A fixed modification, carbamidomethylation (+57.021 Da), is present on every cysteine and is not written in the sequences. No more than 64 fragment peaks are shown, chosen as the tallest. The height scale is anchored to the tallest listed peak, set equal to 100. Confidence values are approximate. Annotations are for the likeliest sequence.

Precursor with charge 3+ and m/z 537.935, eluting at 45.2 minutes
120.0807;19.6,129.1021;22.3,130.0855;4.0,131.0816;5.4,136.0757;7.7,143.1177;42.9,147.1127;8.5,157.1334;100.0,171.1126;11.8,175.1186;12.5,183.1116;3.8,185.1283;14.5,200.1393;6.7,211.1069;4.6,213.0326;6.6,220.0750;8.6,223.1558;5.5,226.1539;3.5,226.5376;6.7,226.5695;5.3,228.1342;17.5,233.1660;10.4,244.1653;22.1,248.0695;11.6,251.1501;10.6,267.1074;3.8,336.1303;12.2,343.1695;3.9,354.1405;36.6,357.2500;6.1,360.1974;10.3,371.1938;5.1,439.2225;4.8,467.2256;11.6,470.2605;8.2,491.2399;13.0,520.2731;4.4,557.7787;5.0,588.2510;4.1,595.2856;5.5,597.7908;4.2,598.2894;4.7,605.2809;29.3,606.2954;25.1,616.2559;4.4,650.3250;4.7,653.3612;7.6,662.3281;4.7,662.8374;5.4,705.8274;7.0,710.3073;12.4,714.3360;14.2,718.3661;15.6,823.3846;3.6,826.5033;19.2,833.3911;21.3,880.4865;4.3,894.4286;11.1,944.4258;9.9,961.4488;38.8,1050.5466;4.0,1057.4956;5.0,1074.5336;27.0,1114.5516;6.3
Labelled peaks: y1 = 175.1186, y3 = 360.1974, y4 = 491.2399, y5 = 605.2809, y6 = 718.3661, y7 = 833.3911, y8 = 961.4488, y9 = 1074.5336, y10 2+ = 606.2954, y12 2+ = 714.3360, b2 = 185.1283, b8 = 894.4286, y3-NH3 = 343.1695, y5-NH3 = 588.2510, y8-NH3 = 944.4258, y10-NH3 2+ = 597.7908, y12-NH3 2+ = 705.8274, a2 = 157.1334, a3 = 244.1653, internal LN-CO = 200.1393, internal HL-CO = 223.1558, internal LN = 228.1342, internal HL = 251.1501, internal EH = 267.1074, internal SEH-H2O = 336.1303, internal SEH = 354.1405, internal ISEH = 467.2256, internal LQDL = 470.2605, y10-NH3 2+ iso1 = 598.2894
Best candidate: AISEHLQDLNMNAR
Chance of being right: 0.99
Theoretical neutral mass: 1610.7835 Da | Explained intensity: 63% | Cleavages seen: 10 of 13 | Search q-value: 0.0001 | From protein: DNA repair protein RecN (Ferpe_1128, H9UCI6) | Protein positions: 346-359 | Measured neutral mass: 1610.783 Da | Order not fixed by the main ion series: A1-I2, S3-E4, N12-A13

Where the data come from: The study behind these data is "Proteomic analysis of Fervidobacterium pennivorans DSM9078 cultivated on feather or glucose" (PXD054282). The biological material was derived from Fervidobacterium pennivorans DSM 9078. Experimental condition: strain: DSM 9078; genome: CP003260. Digestion enzyme: trypsin. Instrument for these spectra: Orbitrap Exploris 480.